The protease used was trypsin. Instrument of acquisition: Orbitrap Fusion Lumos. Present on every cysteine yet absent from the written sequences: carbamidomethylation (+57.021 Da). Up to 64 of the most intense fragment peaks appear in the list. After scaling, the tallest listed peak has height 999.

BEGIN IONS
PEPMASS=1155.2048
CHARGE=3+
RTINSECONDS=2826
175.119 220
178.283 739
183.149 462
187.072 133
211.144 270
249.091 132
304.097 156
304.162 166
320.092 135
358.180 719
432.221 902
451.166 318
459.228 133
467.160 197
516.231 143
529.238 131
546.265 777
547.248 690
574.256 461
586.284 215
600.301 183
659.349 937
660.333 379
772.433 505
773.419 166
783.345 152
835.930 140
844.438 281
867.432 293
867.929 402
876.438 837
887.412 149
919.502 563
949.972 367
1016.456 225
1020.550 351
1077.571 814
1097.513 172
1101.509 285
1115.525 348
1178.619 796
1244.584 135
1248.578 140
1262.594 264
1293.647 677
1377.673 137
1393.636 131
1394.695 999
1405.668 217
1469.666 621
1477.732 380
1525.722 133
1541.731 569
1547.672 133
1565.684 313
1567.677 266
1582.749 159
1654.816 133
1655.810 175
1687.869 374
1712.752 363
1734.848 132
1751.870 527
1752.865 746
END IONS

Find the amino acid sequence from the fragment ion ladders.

Since the precursor at m/z 1155.2048 has charge 3+, its neutral mass is 3462.593 Da.

y ladder from the C-terminus, baseline water + proton = 19.018:
y1 175.119: +156.101 = R
y2 304.162: +129.043 = E
y? 432.221: +128.059 = maybe Q, or A + G; order not shown
y? 546.265: +114.044 = N
y? 659.349: +113.084 = L/I
y? 772.433: +113.084 = L/I
y? 919.502: +147.069 = F
y? 1020.550: +101.048 = T
y? 1077.571: +57.021 = G
y? 1178.619: +101.048 = T
y? 1293.647: +115.028 = D
y? 1394.695: +101.048 = T
y? 1541.731: +147.036 = M(+15.99)
y? 1654.816: +113.085 = L/I
y? 1751.870: +97.054 = P
Delta (MH+ - last y): 1711.73 = a gap of unknown composition

b ladder from the N-terminus, baseline proton = 1.007:
b? 516.231: +515.224 = a gap of unknown composition
b? 887.412: +371.181 = a gap of unknown composition
b? 1016.456: +129.044 = E
b? 1115.525: +99.069 = V
b? 1262.594: +147.069 = F
b? 1393.636: +131.042 = M
b? 1565.684: +172.048 = maybe D + G; order not shown
b? 1712.752: +147.068 = F

Result: [gap 515.224][gap 371.181]EVFM[gap 172.048]FPLM[Oxidation]TDTGTFLLN[gap 128.059]ER, incomplete where a mass is shown. Each L may be isoleucine.

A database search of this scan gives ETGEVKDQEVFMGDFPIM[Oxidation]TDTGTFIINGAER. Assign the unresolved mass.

- ETGEV: calculated 515.223, observed 515.224
- KDQ: calculated 371.180, observed 371.181
- GD: calculated 172.048, observed 172.048
- GA: calculated 128.059, observed 128.059
Total: 3462.596 Da calculated, 3462.593 Da from the precursor.

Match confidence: high, 99%
Fragment ions:
mz,ion
175.119,y1
304.162,y2
432.221,y4
546.265,y5
659.349,y6
772.433,y7
919.502,y8
1020.550,y9
1077.571,y10
1178.619,y11
1293.647,y12
1394.695,y13
1541.731,y14
1654.816,y15
1751.870,y16
876.438,y16 2+
949.972,y17 2+
1101.509,y20 2+
516.231,b5
887.412,b8
1016.456,b9
1115.525,b10
1262.594,b11
1393.636,b12
1565.684,b14
783.345,b14 2+
1712.752,b15
529.238,y5-NH3
1377.673,y13-NH3
1477.732,y14-CH4SO
1687.869,y16-CH4SO
1734.848,y16-NH3
844.438,y16-CH4SO 2+
867.432,y16-H2O 2+
867.929,y16-NH3 2+
1097.513,b10-H2O
1244.584,b11-H2O
1547.672,b14-H2O
183.149,internal PI-CO
187.072,internal GE
211.144,internal PI
249.091,internal M[Oxidation]T
304.097,internal MGD
358.180,internal PIM[Oxidation]
451.166,internal FMGD
459.228,internal PIM[Oxidation]T
574.256,internal PIM[Oxidation]TD
1655.810,y15 13C
1752.865,y16 13C